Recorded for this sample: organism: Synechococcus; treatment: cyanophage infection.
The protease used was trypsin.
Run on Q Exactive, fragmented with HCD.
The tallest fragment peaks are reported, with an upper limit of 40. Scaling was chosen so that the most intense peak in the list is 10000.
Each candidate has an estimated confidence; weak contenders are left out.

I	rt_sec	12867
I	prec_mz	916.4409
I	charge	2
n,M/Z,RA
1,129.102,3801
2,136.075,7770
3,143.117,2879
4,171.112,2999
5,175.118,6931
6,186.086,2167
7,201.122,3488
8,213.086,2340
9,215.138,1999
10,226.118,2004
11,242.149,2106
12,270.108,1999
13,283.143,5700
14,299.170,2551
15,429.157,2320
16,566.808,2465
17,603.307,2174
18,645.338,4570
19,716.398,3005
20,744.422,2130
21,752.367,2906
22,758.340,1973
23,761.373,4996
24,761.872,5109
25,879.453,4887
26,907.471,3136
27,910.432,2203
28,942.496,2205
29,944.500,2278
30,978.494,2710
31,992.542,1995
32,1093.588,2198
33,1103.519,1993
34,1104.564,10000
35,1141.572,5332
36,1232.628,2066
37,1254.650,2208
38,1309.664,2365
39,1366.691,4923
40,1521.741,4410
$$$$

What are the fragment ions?
175.118 y1 | 603.307 y5 | 716.398 y6 | 879.453 y7 | 992.542 y8 | 1093.588 y9 | 1309.664 y11 | 1521.741 y13 | 761.373 y13(2+) | 752.367 y13-H2O(2+) | 283.143 a2 | 136.075 imm Y | 761.872 y13(2+)+i

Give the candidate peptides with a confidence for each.
YFPDTDTLYIELADR
Conf.: almost certain

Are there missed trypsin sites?
None were missed.

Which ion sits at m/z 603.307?
At m/z 603.307 the ion is y5, which denotes the last 5 residues (ELADR), charge 1+.